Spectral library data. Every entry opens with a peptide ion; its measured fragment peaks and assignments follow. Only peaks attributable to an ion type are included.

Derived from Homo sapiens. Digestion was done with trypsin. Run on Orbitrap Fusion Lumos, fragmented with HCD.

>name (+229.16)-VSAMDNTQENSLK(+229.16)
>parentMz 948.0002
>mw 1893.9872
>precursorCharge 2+
m/z, intensidade, atribuição
230.169, 100, cleaved tag
376.275, 83, y1
733.372, 45, b5
938.991, 34, precursor-H2O^2
329.239, 24, b1
1162.625, 22, y8
487.307, 19, b3
301.242, 18, a1
690.430, 18, y4
576.391, 14, y3
847.421, 14, b6
489.359, 14, y2
416.270, 14, b2
1519.726, 12, b12
Estimated probability: 0.99

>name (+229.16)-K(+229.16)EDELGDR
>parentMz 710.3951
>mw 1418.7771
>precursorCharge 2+
m/z, intensidade, atribuição
175.119, 100, y1
831.498, 86, b3
1245.663, 82, b7
589.295, 80, y5
623.340, 71, b7^2
701.884, 67, precursor-NH3^2
701.393, 55, precursor-H2O^2
460.252, 41, y4
230.170, 37, cleaved tag
960.541, 28, b4
704.319, 17, y6
587.430, 16, b1
480.775, 15, b4^2
716.471, 13, b2
833.365, 11, y7
932.545, 10, a4
1130.634, 9, b6
571.284, 8, y5-H2O
565.826, 7, b6^2
347.169, 7, y3
688.472, 6, a2
559.431, 5, a1
330.141, 5, y3-NH3
273.120, 5, y2-NH3
Estimated probability: 0.99

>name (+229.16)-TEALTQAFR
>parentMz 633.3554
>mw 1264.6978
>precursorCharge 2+
m/z, intensidade, atribuição
230.170, 100, cleaved tag
175.119, 64, y1
644.382, 62, b4
531.297, 50, b3
944.521, 40, b7
745.427, 38, b5
806.450, 38, y7
873.482, 37, b6
935.491, 30, y8
460.260, 30, b2
120.081, 28, imm(F)
624.350, 24, precursor-H2O^2
305.161, 23, y2-NH3
727.415, 23, b5-H2O
331.218, 20, b1
158.092, 15, y1-NH3
622.331, 14, y5
855.472, 13, b6-H2O
735.413, 12, y6
303.223, 12, a1
376.196, 11, y3-NH3
230.114, 11, internal TQ
393.226, 8, y3
301.151, 8, internal TQA
432.264, 8, a2
322.187, 8, y2
521.283, 7, y4
Estimated probability: 0.99